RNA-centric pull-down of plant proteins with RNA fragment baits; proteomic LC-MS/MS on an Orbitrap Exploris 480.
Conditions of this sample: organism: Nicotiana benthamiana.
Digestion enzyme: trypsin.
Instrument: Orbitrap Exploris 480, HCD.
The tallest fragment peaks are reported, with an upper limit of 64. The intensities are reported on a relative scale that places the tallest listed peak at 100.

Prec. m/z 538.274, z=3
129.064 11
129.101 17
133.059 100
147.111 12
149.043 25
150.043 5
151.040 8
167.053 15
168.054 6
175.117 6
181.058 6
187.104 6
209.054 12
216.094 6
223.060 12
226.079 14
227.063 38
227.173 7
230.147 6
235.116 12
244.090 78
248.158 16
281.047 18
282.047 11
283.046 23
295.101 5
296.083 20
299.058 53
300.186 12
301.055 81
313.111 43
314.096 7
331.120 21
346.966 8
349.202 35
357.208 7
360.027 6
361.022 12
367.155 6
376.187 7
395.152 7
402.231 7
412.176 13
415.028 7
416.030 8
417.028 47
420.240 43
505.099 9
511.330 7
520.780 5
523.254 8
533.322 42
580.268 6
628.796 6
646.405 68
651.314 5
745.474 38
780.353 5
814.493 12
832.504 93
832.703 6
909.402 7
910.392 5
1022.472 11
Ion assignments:
m/z 175.117: y1
m/z 376.187: y4
m/z 523.254: y5
m/z 651.314: y6
m/z 780.353: y7
m/z 909.402: y8
m/z 1022.472: y9
m/z 580.268: y10 2+
m/z 628.796: y11 2+
m/z 357.208: b3
Proposed sequence: KLDPHLEEQFGSGR
Posterior probability: 90%
Chemical formula: C70H109N21O23; Calculated monoisotopic mass: 1611.8005 Da; Share of listed intensity explained: 6%; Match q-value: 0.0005; Stretches of unproven order: K1-D3, G11-G13
Looks chimeric with: DQSVLLATTK (2+), giving y1 147.111, b2 244.090, y2 248.158, b3 331.120, y3 349.202, y4 420.240, y5 533.322, y6 646.405, y7 745.474, y8 832.504